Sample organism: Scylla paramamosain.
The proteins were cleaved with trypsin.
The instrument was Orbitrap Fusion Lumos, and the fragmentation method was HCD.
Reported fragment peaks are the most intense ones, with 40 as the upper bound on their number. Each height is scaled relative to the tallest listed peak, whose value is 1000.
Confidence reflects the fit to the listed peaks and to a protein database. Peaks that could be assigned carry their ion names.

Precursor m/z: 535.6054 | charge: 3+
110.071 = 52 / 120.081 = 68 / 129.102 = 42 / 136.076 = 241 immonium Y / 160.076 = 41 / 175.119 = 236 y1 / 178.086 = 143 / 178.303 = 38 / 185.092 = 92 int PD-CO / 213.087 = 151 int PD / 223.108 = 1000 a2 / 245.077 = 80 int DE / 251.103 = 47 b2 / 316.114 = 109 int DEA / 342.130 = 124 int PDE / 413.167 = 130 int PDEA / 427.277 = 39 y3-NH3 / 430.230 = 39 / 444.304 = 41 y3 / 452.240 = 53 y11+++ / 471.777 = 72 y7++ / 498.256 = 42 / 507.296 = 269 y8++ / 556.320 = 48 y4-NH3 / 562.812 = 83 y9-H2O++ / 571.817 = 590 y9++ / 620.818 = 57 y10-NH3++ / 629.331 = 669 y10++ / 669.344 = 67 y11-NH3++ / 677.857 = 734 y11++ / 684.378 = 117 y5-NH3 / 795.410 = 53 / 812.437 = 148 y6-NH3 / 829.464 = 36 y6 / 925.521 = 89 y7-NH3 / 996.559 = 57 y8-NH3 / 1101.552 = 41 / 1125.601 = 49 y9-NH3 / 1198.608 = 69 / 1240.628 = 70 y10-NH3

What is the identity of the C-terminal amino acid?
The residue is arginine (R).

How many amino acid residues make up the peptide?
13 amino acid residues.

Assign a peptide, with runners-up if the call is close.
SYPDEALQQELRR
Confidence: high, 99%